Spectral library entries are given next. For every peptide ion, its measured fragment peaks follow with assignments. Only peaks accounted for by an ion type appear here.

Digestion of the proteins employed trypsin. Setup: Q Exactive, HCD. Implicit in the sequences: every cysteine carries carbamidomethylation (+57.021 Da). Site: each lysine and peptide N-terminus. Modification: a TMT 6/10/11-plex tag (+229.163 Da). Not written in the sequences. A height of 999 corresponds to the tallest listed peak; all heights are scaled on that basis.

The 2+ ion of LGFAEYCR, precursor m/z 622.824
BEGIN PEAKS
902.388(123) "y7"
747.433(251) "b5"
719.435(84) "a5"
698.296(55) "y5"
618.388(111) "b4"
590.393(49) "a4"
547.350(91) "b3"
498.219(114) "y3"
481.190(46) "y3-NH3"
400.280(106) "b2"
343.258(100) "b1"
335.153(58) "y2"
318.126(123) "y2-NH3"
315.263(139) "a1"
230.173(999) "intact tag"
175.121(281) "y1"
158.094(88) "y1-NH3"
136.077(603) "imm Y"
133.044(136) "imm C(cam)"
120.082(198) "imm F"
112.089(49) "imm R-NH3"
102.057(90) "imm E"
END PEAKS
Certainty: high, 99%

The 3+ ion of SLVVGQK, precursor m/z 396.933
BEGIN PEAKS
660.430(56) "y4"
628.425(42) "b4"
561.362(431) "y3"
544.335(78) "y3-NH3"
529.360(767) "b3"
504.340(170) "y2"
501.365(185) "a3"
487.312(153) "y2-NH3"
430.291(999) "b2"
412.280(65) "b2-H2O"
402.296(218) "a2"
376.279(569) "y1"
317.206(412) "b1"
289.210(65) "a1"
272.670(19) "y3-NH3++"
252.673(28) "y2++"
244.160(110) "y2-NH3++"
230.173(317) "intact tag"
186.089(40) "int GQ"
157.099(19) "int VG"
101.072(63) "imm Q"
END PEAKS
Certainty: high, 99%

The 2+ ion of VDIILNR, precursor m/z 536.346
BEGIN PEAKS
783.525(136) "b5"
743.448(236) "y6"
726.424(41) "y6-NH3"
670.440(595) "b4"
642.443(64) "a4"
628.420(565) "y5"
611.393(46) "y5-NH3"
557.355(766) "b3"
529.360(111) "a3"
527.831(96) "precursor-NH3++"
515.335(96) "y4"
444.270(999) "b2"
402.252(83) "y3"
385.223(97) "y3-NH3"
342.205(89) "int DII"
329.242(167) "b1"
301.247(206) "a1"
289.166(57) "y2"
272.138(267) "y2-NH3"
230.172(770) "intact tag"
229.121(97) "int DI"
227.177(79) "int II"
201.125(86) "int DI-CO"
199.183(60) "int II-CO"
175.121(705) "y1"
158.094(145) "y1-NH3"
112.088(144) "imm R-NH3"
END PEAKS
Certainty: high, 99%

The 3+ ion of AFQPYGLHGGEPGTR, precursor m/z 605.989
BEGIN PEAKS
1240.622(47) "y12"
1143.568(42) "y11"
1006.566(98) "b7"
980.497(98) "y10"
978.569(64) "a7"
923.473(35) "y9"
893.480(278) "b6"
865.489(46) "a6"
836.456(77) "b5"
810.393(177) "y8"
808.463(42) "a5"
673.390(29) "b4"
673.333(529) "y7"
616.313(94) "y6"
576.340(732) "b3"
548.349(86) "a3"
448.280(268) "b2"
430.245(428) "y4"
420.286(41) "a2"
413.219(141) "y4-NH3"
405.700(153) "y8++"
381.154(80) "int HGGE"
318.148(78) "int PYG"
308.175(28) "int GLH"
301.211(179) "b1"
273.216(54) "a1"
259.143(31) "y2-NH3"
256.131(33) "int PGT"
230.172(265) "intact tag"
195.090(59) "int HG"
175.121(225) "y1"
158.094(74) "y1-NH3"
155.083(47) "int PG"
136.077(88) "imm Y"
120.082(91) "imm F"
110.073(999) "imm H"
102.056(40) "imm E"
101.072(50) "imm Q"
END PEAKS
Certainty: high, 99%